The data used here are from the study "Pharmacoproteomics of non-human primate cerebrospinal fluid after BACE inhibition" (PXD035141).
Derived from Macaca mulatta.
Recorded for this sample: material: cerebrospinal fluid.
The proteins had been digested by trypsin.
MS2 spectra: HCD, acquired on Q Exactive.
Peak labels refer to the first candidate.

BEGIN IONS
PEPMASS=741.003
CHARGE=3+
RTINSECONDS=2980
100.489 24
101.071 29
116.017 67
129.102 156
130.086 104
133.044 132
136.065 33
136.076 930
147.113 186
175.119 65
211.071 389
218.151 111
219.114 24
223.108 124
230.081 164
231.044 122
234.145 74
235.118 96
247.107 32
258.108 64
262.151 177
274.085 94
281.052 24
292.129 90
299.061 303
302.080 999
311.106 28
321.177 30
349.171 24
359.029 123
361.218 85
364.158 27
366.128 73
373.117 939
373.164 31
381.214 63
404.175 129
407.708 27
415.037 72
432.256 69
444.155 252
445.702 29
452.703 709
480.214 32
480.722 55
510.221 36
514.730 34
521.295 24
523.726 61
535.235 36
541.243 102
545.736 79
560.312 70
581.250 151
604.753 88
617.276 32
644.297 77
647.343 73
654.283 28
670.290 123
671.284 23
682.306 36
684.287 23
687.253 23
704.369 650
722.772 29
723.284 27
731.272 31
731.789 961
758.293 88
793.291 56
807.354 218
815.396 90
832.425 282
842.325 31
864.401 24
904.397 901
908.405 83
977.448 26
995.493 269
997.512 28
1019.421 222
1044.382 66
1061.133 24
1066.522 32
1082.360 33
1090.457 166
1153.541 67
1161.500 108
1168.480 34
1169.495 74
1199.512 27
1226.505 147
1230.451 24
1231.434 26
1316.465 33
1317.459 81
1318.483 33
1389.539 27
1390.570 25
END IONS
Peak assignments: 101.071: immonium Q | 133.044: immonium C(cam) | 136.076: immonium Y | 175.119: y1 | 262.151: y2 | 361.218: y3 | 407.708: y8-H2O^2+ | 432.256: y4 | 445.702: b8-H2O^2+ | 560.312: y5 | 604.753: b11-H2O^2+ | 644.297: b6 | 647.343: y6 | 704.369: y7 | 807.354: b7 | 815.396: y8-NH3 | 832.425: y8 | 908.405: b8 | 995.493: y9 | 1066.522: y10 | 1153.541: y11 | 1226.505: b11
Candidates, best first:
* VRDEGSYTC[+57.0215]SAYQGSQAVSR - high, 99%
Intensity explained: 27%; Precursor neutral mass: 2219.987 Da